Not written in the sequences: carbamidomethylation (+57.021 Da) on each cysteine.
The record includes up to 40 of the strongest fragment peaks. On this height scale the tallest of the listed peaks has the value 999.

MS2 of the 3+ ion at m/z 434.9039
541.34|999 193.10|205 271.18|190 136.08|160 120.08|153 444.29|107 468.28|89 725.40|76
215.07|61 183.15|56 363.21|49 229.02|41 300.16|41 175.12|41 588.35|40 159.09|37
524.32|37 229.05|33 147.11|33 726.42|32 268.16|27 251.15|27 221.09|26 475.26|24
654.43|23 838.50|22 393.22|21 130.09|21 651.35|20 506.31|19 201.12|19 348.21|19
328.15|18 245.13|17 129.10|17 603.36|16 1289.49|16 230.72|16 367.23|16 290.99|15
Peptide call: GYFPIHLAAWK
ID confidence: very high
Modifications: none
Calculated mass: 1301.6921 Da
Explained intensity: 35%
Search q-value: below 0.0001
Protein match: Ankyrin repeat and sterile alpha motif domain-containing protein 1B (ANKS1B, Q7Z6G8)
Position in protein: 92-102
Species: Homo sapiens
Precursor neutral mass: 1301.690 Da
Interpreted peaks:
y1+ +K	147.11
y4+ +AAW	475.26
y5+ +L	588.35
y6+ +H	725.40
y6++	363.21
y7+ +I	838.50
y8++ +P	468.28
b2+ +GY	221.09
y1-H2O+	129.10
y1-NH3+	130.09
a2+	193.10
int PIH	348.21
int HLAA	393.22
int PIHLAA	603.36
immonium F	120.08
immonium Y	136.08
immonium W	159.09

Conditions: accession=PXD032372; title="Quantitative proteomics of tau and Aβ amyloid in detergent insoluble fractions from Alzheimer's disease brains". Sample origin: Homo sapiens. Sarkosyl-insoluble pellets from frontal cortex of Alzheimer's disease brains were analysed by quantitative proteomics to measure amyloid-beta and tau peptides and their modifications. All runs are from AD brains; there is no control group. The digest was prepared with trypsin. Fragment spectra were generated by HCD and measured on Orbitrap Eclipse.